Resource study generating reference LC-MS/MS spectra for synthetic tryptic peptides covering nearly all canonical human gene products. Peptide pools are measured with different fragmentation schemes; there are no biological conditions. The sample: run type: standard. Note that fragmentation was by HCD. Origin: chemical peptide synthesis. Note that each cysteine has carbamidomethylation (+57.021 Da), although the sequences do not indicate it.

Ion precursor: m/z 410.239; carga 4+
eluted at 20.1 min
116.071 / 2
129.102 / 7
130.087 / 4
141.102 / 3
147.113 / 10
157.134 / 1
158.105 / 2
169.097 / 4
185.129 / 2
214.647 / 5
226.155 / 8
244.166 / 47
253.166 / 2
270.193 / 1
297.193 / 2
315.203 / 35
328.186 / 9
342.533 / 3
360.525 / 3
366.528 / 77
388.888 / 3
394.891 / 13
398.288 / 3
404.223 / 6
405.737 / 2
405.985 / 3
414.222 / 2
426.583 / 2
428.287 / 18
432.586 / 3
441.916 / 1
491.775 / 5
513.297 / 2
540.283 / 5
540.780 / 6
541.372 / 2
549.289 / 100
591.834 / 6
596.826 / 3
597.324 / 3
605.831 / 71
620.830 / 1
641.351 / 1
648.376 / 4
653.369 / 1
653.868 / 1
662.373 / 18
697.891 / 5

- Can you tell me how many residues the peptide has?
  14 amino acid residues.

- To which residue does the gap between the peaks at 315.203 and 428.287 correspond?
  The spacing of 113.084 matches leucine or isoleucine (L/I), whose residue mass is 113.084.

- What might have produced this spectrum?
  LRKPSREDDLLAPK
Confidence: high

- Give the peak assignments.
  549.289 [b9++]; 366.528 [b9+++]; 605.831 [b10++]; 244.166 [y2]; 315.203 [y3]; 428.287 [y4]; 662.373 [b11++]; 147.113 [y1]; 328.186 [b8+++]; 226.155 [y2-H2O]; 129.102 [y1-H2O]; 404.223 [b10+++]; 540.780 [b9-NH3++]; 697.891 [b12++]; 491.775 [b8++]; 540.283 [b9-H2O++]; 214.647 [y4++]; 169.097 [int. AP]; 130.087 [y1-NH3]; 405.985 [p-NH3++++]; 597.324 [b10-NH3++]; 596.826 [b10-H2O++]; 141.102 [int. AP-CO]; 398.288 [b3]; 405.737 [p-H2O++++]; 414.222 [y11+++]; 253.166 [b2-NH3]; 297.193 [y3-H2O]; 541.372 [y5]; 185.129 [int. LA]; 158.105 [y3++]; 157.134 [int. LA-CO]; 441.916 [b11+++]; 653.868 [b11-H2O++ 13C]; 653.369 [b11-H2O++]; 270.193 [b2]; 620.830 [y11++]

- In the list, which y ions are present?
  y1, y2, y3, y4, y5 and y11.

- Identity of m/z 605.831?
  Identity of m/z 605.831: b10++ - the first 10 residues (LRKPSREDDL), charge 2+.

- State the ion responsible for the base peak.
  mz=549.289; ion=b9++; description=the first 9 residues (LRKPSREDD), charge 2+

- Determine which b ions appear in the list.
  b2, b3, b8, b9, b10, b11 and b12.